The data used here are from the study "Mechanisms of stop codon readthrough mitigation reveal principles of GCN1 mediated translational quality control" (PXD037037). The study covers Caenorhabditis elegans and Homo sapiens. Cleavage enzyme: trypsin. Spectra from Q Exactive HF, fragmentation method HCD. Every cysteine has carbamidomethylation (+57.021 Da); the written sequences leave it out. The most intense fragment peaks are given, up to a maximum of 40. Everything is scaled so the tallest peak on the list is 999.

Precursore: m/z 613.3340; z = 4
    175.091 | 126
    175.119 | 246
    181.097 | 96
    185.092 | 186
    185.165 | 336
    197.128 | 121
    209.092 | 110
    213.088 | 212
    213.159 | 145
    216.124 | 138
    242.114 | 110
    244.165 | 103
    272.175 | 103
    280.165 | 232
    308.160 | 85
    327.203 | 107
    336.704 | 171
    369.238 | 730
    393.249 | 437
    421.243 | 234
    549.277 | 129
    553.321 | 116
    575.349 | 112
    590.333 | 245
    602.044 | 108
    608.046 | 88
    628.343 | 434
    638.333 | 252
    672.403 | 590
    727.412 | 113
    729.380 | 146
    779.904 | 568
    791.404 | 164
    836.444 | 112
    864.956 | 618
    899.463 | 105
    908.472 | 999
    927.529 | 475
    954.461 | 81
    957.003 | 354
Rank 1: EPVIVPSGITYDREEIVQHLR
ID confidence: highly likely, 90%
Other possibilities: none
Modifications: none | Formula: C109H176N30O34 | Error: +4.2 ppm | Intensity explained: 52% | Cleavages seen: 9 of 20 | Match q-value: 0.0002 | Protein match: E3 ubiquitin-protein ligase CHIP (chn-1, G5ECY6) | Measured neutral mass: 2449.307 Da | Order not shown by the fragments: E1-V5, Y11-D12, R13-V17, Q18-L20
Marked peaks:
    175.091 | 126 unknown
    175.119 | 246 y1
    181.097 | 96 unknown
    185.092 | 186 int. PS
    185.165 | 336 int. VI-CO
    197.128 | 121 int. PV
    209.092 | 110 b2-H2O
    213.088 | 212 unknown
    213.159 | 145 int. VI
    216.124 | 138 unknown
    242.114 | 110 int. PSG
    244.165 | 103 unknown
    272.175 | 103 unknown
    280.165 | 232 unknown
    308.160 | 85 b3-H2O
    327.203 | 107 unknown
    336.704 | 171 unknown
    369.238 | 730 unknown
    393.249 | 437 unknown
    421.243 | 234 b4-H2O
    549.277 | 129 unknown
    553.321 | 116 y4
    575.349 | 112 unknown
    590.333 | 245 y9^2
    602.044 | 108 unknown
    608.046 | 88 unknown
    628.343 | 434 unknown
    638.333 | 252 y16^3
    672.403 | 590 unknown
    727.412 | 113 unknown
    729.380 | 146 y11^2
    779.904 | 568 y12^2
    791.404 | 164 unknown
    836.444 | 112 y13^2
    864.956 | 618 y14^2
    899.463 | 105 y15-H2O^2
    908.472 | 999 y15^2
    927.529 | 475 unknown
    954.461 | 81 unknown
    957.003 | 354 y16^2